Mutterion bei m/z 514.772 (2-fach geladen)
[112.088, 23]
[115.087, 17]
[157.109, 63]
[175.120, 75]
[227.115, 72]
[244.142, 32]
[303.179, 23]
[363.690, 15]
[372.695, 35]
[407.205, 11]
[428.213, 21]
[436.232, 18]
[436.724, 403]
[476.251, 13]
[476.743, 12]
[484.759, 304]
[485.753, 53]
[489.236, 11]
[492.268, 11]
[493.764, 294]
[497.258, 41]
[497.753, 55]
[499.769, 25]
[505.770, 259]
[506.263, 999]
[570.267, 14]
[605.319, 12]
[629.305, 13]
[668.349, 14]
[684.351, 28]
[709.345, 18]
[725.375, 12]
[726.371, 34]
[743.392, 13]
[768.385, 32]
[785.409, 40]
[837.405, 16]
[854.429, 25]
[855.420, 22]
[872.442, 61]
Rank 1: SRYYRQR, probability 95%
Modified residues: none | Molecular formula: C44H69N17O12 | Calculated mass: 1027.5312 Da | Backbone bonds with an ion: 5 of 6 | Source protein: Sperm protamine P1 (PRM1, P04553) | Protein positions: 13-19 | Organism: Homo sapiens | Measured neutral mass: 1027.529 Da
Fragment matches: 506.26 (precursor-NH3 2+); 505.77 (precursor-H2O 2+); 175.12 (y_1); 227.12 (b_2-NH3); 157.11 (y_1-H2O); 785.41 (y_5); 726.37 (b_5); 768.39 (y_5-NH3); 244.14 (b_2); 854.43 (b_6); 303.18 (y_2); 112.09 (immonium R-NH3); 709.35 (b_5-NH3); 837.41 (b_6-NH3); 363.69 (b_5 2+); 570.27 (b_4); 605.32 (y_4-NH3); 407.21 (b_3)

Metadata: Sample organism: Homo sapiens. Sample details: material: sperm; extract: acid-extracted protamines, gel bands of protamine 1 and 2. The peptides come from proteins digested with trypsin. Note that the instrument was Orbitrap Fusion Lumos.